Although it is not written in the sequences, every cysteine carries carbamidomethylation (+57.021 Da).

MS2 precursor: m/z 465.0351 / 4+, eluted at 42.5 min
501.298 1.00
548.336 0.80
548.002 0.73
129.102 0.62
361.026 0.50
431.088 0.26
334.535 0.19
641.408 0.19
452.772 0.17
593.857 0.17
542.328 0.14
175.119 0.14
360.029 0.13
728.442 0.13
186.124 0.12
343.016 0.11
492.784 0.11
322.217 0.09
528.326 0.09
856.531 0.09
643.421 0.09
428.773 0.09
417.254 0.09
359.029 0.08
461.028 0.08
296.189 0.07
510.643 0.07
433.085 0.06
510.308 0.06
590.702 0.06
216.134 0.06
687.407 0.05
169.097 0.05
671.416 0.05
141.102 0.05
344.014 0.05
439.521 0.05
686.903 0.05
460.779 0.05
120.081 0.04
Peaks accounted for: 120.081 (imm(F)), 141.102 (int. PA-CO), 169.097 (int. PA), 175.119 (y1), 186.124 (int. GK), 216.134 (b2), 296.189 (y4++), 334.535 (y8+++), 417.254 (y6++), 428.773 (b8++), 452.772 (y7++), 460.779 (precursor-NH3++++), 461.028 (precursor-NH3++++ isotope), 492.784 (y8-NH3++), 501.298 (y8++), 510.308 (y13+++), 510.643 (y13+++ isotope), 548.002 (y14+++), 548.336 (y14+++ isotope), 590.702 (y15+++), 593.857 (y10++), 643.421 (a6), 671.416 (b6), 686.903 (y12++), 687.407 (y12++ isotope), 728.442 (b7), 856.531 (b8)
Best match: SKIRSVGKPALERFLR
Assignment confidence: near certain
Runners-up: none found
Monoisotopic mass: 1856.1108 Da; Error: +0.2 ppm; Share of listed intensity explained: 66%; Bond coverage: 11 of 15; Protein match: Dipeptidyl peptidase 3 (DPP3, Q9NY33); Taxon: Homo sapiens; Neutral mass: 1856.111 Da; Residues whose order the peaks leave open: S5-V6, L11-E12, R13-L15

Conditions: The sample was obtained from Homo sapiens. Proteolysis: trypsin. Fragmentation was carried out by HCD.